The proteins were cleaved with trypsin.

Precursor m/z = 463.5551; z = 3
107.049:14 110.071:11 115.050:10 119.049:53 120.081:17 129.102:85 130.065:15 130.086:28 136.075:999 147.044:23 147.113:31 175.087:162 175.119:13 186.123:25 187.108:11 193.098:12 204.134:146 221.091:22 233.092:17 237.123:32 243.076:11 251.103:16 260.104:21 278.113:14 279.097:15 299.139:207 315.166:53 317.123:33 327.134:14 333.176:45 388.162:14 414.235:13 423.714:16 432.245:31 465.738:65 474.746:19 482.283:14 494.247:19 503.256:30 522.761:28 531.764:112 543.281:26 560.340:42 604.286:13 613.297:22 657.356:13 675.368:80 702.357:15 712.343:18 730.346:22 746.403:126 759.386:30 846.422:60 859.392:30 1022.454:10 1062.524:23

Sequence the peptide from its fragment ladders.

The neutral mass calculated from the precursor m/z 463.5551 and charge 3+ is 1387.643 Da.

y ions read from the C-terminal end; the starting point is water plus a proton (19.018):
y1 147.113: +128.095 = K
y2 204.134: +57.021 = G
y3 333.176: +129.042 = E
y4 432.245: +99.069 = V
y5 560.340: +128.095 = K
y6 675.368: +115.028 = D
y7 746.403: +71.035 = A
y(n) 1062.524: +316.121 = maybe C(+57.02) + R; order not shown
The whole peptide (MH+) lies 326.13 above the last y ion, matching possibly Y + Y

Reading, N- to C-terminus: (326.13 Da)(316.121 Da)ADKVEGK (unresolved stretches are given as masses).

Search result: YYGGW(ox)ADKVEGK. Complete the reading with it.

- YY: calculated 326.127, observed 326.13
- GGW(ox): calculated 316.117, observed 316.121
Peptide mass: 1387.641 Da (calculated).

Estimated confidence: highly likely, 90%
Peak identities: y1 147.113; y2 204.134; y3 333.176; y4 432.245; y5 560.340; y6 675.368; y7 746.403; y8^2 474.746; y9^2 503.256; y10 1062.524; y10^2 531.764; y11^2 613.297; b2 327.134; y1-H2O 129.102; y1-NH3 130.086; y2-H2O 186.123; y2-NH3 187.108; y3-H2O 315.166; y4-H2O 414.235; y6-H2O 657.356; y8-H2O^2 465.738; y9-H2O^2 494.247; y10-H2O^2 522.761; y11-H2O^2 604.286; a2 299.139; internal GG 115.050; internal YG-CO 193.098; internal YG 221.091; internal GW(ox) 260.104; internal YGG 278.113; internal GGW(ox) 317.123; internal GGW(ox)A 388.162; imm Y 136.075